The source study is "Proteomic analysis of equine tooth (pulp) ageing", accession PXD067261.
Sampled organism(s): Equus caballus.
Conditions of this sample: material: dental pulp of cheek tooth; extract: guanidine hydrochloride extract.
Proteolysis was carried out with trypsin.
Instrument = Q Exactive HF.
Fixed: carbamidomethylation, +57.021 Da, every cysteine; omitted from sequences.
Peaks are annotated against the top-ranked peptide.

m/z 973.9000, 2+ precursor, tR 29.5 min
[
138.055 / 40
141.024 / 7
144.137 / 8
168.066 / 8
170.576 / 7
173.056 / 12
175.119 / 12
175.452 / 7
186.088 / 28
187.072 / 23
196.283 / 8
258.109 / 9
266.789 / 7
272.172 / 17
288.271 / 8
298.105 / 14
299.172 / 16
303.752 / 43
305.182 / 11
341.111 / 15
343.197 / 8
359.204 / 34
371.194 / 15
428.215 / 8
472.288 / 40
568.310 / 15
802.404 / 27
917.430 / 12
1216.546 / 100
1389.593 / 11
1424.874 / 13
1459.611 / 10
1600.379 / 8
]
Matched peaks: 173.056 -> b(2), 175.119 -> y(1), 187.072 -> int(EG), 258.109 -> int(GEA), 272.172 -> y(2), 341.111 -> b(4)-H2O, 359.204 -> y(3), 472.288 -> y(4), 802.404 -> y(7), 917.430 -> y(8), 1216.546 -> y(11)
Candidate: GDEGEAGDP(ox)GEDNTDISPR
Assignment confidence: 70%
Next best: none of these, 30%